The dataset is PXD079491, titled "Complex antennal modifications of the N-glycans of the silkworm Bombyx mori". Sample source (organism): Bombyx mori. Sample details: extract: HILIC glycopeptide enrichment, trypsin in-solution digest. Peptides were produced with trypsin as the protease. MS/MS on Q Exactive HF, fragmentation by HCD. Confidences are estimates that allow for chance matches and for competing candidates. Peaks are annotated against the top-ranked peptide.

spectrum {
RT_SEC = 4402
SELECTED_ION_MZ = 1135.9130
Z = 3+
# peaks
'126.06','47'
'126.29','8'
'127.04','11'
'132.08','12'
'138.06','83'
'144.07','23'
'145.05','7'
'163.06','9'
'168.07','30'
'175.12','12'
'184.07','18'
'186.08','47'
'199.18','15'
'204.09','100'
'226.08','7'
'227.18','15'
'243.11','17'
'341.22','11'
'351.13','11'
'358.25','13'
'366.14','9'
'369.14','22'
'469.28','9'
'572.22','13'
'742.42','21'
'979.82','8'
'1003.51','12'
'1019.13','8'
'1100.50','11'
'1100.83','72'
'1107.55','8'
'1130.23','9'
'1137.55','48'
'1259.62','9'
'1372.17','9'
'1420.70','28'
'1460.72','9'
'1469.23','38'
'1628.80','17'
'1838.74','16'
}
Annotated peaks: 175.12: y1 +R | 742.42: y7 | 1628.80: y17 | 1259.62: y24++ | 1372.17: y26++ +PQ | 1420.70: y27++ +P | 1469.23: y28++ +P | 227.18: b2 +LL | 341.22: b3 +N | 469.28: b4 +Q | 1460.72: y28-NH3++ | 199.18: a2 | 1130.23: precursor-NH3+++
Assignment: LLNQPPPQPVHHQQYPTSGTGNSGQPSAAQLR
Confidence: fairly high, 90%
Precursor error: +5.8 ppm
Bond coverage: 9 of 31
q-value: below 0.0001
Order not fixed by the main ion series: P7-Q8, P9-Y15, P16-Q25, P26-L31